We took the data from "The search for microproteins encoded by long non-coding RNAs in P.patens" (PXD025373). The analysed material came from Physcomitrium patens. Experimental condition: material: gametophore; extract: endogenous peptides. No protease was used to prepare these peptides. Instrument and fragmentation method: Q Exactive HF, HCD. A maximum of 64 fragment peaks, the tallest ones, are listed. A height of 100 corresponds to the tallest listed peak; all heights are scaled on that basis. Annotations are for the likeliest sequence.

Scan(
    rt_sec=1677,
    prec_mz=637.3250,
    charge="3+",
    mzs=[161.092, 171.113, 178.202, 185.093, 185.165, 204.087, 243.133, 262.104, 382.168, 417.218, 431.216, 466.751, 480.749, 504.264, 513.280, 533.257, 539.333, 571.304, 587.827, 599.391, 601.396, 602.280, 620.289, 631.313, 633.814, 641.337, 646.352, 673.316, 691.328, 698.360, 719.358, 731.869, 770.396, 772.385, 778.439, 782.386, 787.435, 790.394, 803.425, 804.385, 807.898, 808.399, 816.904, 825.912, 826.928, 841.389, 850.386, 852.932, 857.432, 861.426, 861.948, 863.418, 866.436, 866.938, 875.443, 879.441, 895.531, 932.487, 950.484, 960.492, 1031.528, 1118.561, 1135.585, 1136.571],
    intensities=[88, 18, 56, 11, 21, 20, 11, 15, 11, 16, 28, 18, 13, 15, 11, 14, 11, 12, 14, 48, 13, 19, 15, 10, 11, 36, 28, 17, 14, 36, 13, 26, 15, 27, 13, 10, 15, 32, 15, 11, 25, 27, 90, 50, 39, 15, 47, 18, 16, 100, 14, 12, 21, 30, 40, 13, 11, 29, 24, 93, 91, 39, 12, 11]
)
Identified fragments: y2 (161.092), internal-VA (171.113), b8(2+) (431.216), b9(2+) (480.749), b5 (513.280), b6 (641.337), b7 (698.360), b14(2+) (731.869), b15(2+) (782.386), b16-18(2+) (816.904), b16(2+) (825.912), b8 (861.426), b17-18(2+) (866.436), b17-17(2+) (866.938), b17(2+) (875.443), y9 (879.441), y10 (950.484), b9 (960.492), b10 (1031.528), b11 (1118.561)
Match: AARDVQGYVASKTDTSVAA (prob. 0.99)
Modified residues: none; Intensity explained: 51%; Bond coverage: 11 of 18; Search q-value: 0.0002; Organism: Physcomitrium patens; Order not fixed by the main ion series: A1-V5, K12-D14